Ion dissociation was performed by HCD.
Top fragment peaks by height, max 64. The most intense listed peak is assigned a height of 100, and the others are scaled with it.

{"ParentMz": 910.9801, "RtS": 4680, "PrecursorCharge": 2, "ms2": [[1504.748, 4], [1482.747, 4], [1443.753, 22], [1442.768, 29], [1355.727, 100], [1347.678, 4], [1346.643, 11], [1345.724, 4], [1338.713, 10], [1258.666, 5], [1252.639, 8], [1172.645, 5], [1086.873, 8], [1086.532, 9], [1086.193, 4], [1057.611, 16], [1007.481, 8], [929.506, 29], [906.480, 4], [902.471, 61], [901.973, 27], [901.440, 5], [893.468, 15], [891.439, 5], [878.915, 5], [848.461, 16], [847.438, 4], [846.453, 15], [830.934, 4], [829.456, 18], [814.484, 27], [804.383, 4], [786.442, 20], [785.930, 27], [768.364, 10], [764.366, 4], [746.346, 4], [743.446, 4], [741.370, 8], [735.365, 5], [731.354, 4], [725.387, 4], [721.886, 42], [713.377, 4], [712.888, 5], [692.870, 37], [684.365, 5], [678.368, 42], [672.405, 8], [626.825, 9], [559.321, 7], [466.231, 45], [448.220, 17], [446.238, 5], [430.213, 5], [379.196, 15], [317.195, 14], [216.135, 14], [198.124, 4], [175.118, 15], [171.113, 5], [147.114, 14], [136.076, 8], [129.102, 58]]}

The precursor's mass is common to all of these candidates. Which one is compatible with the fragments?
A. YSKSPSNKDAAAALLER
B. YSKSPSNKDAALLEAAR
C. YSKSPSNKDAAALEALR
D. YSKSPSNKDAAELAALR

B: YSKSPSNKDAALLEAAR.

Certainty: 99%
Labelled peaks: Y immonium (136.08), y1 (175.12), internal SK-H2O (198.12), internal SK (216.14), y3 (317.20), b3 (379.20), y4 (446.24), b4-H2O (448.22), b4 (466.23), y5 (559.32), y6 (672.41), y13^2+ (678.37), y14-H2O^2+ (712.89), y14-NH3^2+ (713.38), y14^2+ (721.89), y7 (743.45), b7-H2O (746.35), b7 (764.37), y15^2+ (785.93), y8 (814.48), y16^2+ (829.46), parent-H2O^2+ (901.97), parent-NH3^2+ (902.47), y9 (929.51), b9 (1007.48), y10 (1057.61), y12 (1258.67), y13-NH3 (1338.71), y13 (1355.73), y14 (1442.77), b14 (1504.75)